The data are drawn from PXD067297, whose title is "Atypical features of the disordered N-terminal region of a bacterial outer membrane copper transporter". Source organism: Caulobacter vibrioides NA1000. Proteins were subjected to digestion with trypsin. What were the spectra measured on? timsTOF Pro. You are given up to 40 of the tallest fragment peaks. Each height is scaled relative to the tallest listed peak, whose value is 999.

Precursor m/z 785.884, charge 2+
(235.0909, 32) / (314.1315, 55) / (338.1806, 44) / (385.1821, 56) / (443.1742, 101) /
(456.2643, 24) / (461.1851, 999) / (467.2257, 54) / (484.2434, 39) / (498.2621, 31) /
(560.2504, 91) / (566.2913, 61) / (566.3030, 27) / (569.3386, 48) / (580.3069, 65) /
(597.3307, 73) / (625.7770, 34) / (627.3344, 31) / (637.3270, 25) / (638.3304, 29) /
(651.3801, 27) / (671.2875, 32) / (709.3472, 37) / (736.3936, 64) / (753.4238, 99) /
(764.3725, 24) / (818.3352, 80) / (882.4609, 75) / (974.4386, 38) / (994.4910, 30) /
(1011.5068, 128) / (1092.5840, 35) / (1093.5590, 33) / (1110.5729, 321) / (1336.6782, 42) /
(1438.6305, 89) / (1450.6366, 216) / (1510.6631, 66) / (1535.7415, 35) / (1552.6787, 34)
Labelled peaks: 461.1851 -> y4, 1110.5729 -> b12, 1011.5068 -> b11, 443.1742 -> y4-H2O, 753.4238 -> b9, 560.2504 -> y5, 818.3352 -> y7, 882.4609 -> b10, 597.3307 -> b7, 580.3069 -> b7-NH3, 736.3936 -> b9-NH3, 385.1821 -> b5, 314.1315 -> internal PES, 467.2257 -> b6-NH3, 569.3386 -> a7, 1336.6782 -> b14, 484.2434 -> b6, 974.4386 -> y9, 1093.5590 -> b12-NH3, 235.0909 -> y2, 671.2875 -> y6-H2O, 994.4910 -> b11-NH3, 637.3270 -> b8-NH3
Peptide matches:
1. VGGGNVIGVEEVPESE - 99%
Mods: none
Theoretical neutral mass: 1569.7522 Da
Backbone bonds with an ion: 8 of 15
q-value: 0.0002
From protein: UTP--glucose-1-phosphate uridylyltransferase (CCNA_03752, A0A0H3CCD6)
Position in protein: 160-175
Peptide ends: one end was not made by the enzyme